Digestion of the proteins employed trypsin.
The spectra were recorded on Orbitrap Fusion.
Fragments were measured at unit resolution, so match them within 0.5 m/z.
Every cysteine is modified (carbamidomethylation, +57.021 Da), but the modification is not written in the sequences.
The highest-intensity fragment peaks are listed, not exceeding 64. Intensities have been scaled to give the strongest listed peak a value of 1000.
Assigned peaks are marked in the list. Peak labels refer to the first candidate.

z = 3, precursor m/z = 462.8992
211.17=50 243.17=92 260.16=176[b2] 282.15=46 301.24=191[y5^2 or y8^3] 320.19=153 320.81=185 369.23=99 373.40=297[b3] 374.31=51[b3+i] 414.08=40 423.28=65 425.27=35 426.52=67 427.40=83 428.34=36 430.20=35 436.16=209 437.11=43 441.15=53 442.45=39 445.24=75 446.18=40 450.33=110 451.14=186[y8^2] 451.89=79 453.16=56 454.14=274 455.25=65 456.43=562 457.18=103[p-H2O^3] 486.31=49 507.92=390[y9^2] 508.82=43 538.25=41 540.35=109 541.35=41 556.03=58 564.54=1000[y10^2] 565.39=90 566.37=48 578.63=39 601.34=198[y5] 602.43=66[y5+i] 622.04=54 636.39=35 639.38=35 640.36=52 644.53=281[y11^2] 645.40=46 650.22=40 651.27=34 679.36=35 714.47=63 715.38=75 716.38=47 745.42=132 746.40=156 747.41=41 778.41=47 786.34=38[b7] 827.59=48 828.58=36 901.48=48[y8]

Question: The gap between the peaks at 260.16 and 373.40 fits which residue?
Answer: Gap: 113.24 | Match: leucine or isoleucine (L/I) | Residue mass: 113.08

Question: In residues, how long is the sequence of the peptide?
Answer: Residues: 12.

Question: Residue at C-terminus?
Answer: Lysine, i.e. K.

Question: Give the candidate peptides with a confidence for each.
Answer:
* VCIIGQDPYHGK, 99%